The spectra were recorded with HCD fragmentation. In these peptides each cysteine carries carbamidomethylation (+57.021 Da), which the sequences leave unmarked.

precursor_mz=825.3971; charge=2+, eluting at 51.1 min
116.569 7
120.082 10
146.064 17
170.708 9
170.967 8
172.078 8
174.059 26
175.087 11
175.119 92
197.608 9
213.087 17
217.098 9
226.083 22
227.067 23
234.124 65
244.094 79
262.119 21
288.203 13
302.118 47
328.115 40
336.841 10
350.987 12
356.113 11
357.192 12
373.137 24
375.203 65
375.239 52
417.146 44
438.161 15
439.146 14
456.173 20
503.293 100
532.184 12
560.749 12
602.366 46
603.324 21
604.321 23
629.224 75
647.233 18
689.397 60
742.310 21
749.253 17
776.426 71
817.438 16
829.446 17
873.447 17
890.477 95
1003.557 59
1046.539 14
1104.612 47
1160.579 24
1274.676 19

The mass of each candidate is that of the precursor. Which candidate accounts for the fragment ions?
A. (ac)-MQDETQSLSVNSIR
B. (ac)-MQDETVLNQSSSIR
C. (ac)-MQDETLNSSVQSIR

Candidate C, (ac)-MQDETLNSSVQSIR. Series b and y, matched ions: 9 for A, 9 for B and 14 for C.

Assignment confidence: very strong, 99%
What each peak is:
175.119,y1
288.203,y2
375.239,y3
503.293,y4
602.366,y5
689.397,y6
776.426,y7
890.477,y8
1003.557,y9
1104.612,y10
174.059,b1
302.118,b2
417.146,b3
647.233,b5
873.447,y8-NH3
629.224,b5-H2O
742.310,b6-H2O
146.064,a1
244.094,QD internal
373.137,QDE internal